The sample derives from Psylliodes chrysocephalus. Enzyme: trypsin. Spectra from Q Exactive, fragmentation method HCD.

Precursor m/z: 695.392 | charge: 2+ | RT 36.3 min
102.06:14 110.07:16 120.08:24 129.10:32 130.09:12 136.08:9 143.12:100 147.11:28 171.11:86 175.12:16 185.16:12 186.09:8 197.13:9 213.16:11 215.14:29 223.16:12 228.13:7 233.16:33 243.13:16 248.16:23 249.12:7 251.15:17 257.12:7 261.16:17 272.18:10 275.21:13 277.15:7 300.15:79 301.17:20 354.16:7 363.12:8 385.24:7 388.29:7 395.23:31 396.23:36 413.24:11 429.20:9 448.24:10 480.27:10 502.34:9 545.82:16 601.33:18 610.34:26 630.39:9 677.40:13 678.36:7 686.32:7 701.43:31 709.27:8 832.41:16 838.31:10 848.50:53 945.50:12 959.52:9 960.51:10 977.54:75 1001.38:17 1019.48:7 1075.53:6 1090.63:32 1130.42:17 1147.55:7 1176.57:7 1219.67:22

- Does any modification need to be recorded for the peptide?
  No modification to report.

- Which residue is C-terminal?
  Lysine, K.

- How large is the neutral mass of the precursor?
  Subtract 1.00728 from the m/z and multiply the result by 2: 1388.769 Da.

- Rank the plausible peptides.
  GIEIEFAQNLKK
Chance of being right: 0.99

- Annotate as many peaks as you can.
  143.12: a2
171.11: b2
300.15: b3
977.54: y8
848.50: y7
1090.63: y9
129.10: y1-H2O
395.23: b4-H2O
701.43: y6
215.14: int. IE-CO
147.11: y1
610.34: y10 2+
120.08: imm F
1219.67: y10
601.33: y10-H2O 2+
243.13: int. IE
545.82: y9 2+
102.06: imm E
275.21: y2
130.09: y1-NH3
413.24: b4
480.27: y8-H2O 2+
960.51: y8-NH3
630.39: y5
959.52: y8-H2O
502.34: y4
228.13: int. NL
388.29: y3
385.24: a4

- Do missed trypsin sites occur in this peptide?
  1 missed: after K11.

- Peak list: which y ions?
  y1, y2, y3, y4, y5, y6, y7, y8, y9 and y10.

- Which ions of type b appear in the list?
  b2, b3 and b4.